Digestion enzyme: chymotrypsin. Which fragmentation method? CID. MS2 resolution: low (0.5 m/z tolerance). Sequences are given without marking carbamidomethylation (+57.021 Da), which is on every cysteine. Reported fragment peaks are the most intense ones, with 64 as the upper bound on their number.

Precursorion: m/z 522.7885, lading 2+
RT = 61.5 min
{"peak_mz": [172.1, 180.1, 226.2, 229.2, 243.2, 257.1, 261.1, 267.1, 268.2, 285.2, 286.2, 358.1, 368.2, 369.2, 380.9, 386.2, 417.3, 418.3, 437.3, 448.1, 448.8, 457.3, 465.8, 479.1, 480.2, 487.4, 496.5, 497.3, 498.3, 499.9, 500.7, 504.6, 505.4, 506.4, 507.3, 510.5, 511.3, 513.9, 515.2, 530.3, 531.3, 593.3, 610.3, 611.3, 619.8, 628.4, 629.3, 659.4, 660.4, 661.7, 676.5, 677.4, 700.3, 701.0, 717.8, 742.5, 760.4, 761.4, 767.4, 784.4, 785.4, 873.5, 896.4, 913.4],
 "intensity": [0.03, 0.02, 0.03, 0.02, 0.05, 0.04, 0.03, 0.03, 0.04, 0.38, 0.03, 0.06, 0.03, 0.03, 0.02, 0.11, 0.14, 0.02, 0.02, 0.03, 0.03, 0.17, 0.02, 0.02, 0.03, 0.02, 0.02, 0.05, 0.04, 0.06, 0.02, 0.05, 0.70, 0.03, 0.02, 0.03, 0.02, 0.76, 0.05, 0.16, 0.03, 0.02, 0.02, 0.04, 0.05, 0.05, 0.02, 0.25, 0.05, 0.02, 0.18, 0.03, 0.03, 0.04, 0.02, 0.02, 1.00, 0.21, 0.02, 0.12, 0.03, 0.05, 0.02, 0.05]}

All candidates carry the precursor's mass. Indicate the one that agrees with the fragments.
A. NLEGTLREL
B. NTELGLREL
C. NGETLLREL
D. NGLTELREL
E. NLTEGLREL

D, which is NGLTELREL.

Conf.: firm, 99%
Fragment matches:
172.1	b2
243.2	y2-H2O
257.1	a3
261.1	y2
267.1	b3-H2O
268.2	b3-NH3
285.2	b3
368.2	b4-H2O
369.2	b4-NH3
386.2	b4
417.3	y3
418.3	y3 13C
465.8	y8++
497.3	b5-H2O
513.9	p-H2O++
515.2	b5
530.3	y4
531.3	y4 13C
610.3	b6-H2O
611.3	b6-NH3
628.4	b6
629.3	b6 13C
659.4	y5
660.4	y5 13C
742.5	y6-H2O
760.4	y6
761.4	y6 13C
767.4	b7-NH3
784.4	b7
785.4	b7 13C
873.5	y7
896.4	b8-NH3
913.4	b8